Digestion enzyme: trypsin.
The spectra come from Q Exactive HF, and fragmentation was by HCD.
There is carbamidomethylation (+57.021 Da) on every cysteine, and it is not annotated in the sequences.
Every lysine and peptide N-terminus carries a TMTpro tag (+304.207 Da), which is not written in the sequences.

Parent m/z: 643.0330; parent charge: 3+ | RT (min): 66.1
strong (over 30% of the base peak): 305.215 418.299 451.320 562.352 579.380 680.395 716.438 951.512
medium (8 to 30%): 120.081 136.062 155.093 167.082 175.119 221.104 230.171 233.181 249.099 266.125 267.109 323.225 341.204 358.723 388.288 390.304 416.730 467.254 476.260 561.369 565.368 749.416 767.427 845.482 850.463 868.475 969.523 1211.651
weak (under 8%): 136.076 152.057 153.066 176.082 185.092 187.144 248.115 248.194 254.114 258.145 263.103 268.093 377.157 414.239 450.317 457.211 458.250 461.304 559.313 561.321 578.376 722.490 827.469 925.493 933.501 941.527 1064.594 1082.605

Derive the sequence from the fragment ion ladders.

From precursor m/z 643.0330 and charge 3+, the neutral mass comes to 1926.077 Da.

y series (read from the C-terminus; start 19.018, water plus a proton):
y1 451.320: +432.302 = K(+304.21)
y2 579.380: +128.060 = Q
y3 716.438: +137.058 = H
y4 845.482: +129.044 = E
The last y ion falls 1081.60 short of MH+, which corresponds to a stretch that the mass alone does not identify

Take a proton (1.007) as the start and read the b series from the N-terminus:
b1 418.299: +417.292 = L/I with the terminal +304.21
b2 565.368: +147.069 = F
b3 680.395: +115.027 = D
b4 767.427: +87.032 = S
b5 868.475: +101.048 = T
b6 969.523: +101.048 = T
b7 1082.605: +113.082 = L/I
b8 1211.651: +129.046 = E
Interval from the last b ion to the full peptide (MH+ less H2O): 697.42 = a stretch that the mass alone does not identify

The match is LFDSTTLEHQK (calculated mass 1926.071 Da). The mass differences alone cannot distinguish L from I.

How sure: 0.99
Matched peaks: 120.081 -> F immonium, 249.099 -> int EH-18, 263.103 -> int FD, 266.125 -> int HQ, 267.109 -> int EH, 305.215 -> tag ion, 358.723 -> y3^2+, 390.304 -> a1, 414.239 -> y4-18^2+, 418.299 -> b1, 451.320 -> y1, 561.369 -> y2-18, 562.352 -> y2-17, 565.368 -> b2, 579.380 -> y2, 680.395 -> b3, 716.438 -> y3, 749.416 -> b4-18, 767.427 -> b4, 827.469 -> y4-18, 845.482 -> y4, 850.463 -> b5-18, 868.475 -> b5, 941.527 -> a6, 951.512 -> b6-18, 969.523 -> b6, 1064.594 -> b7-18, 1082.605 -> b7, 1211.651 -> b8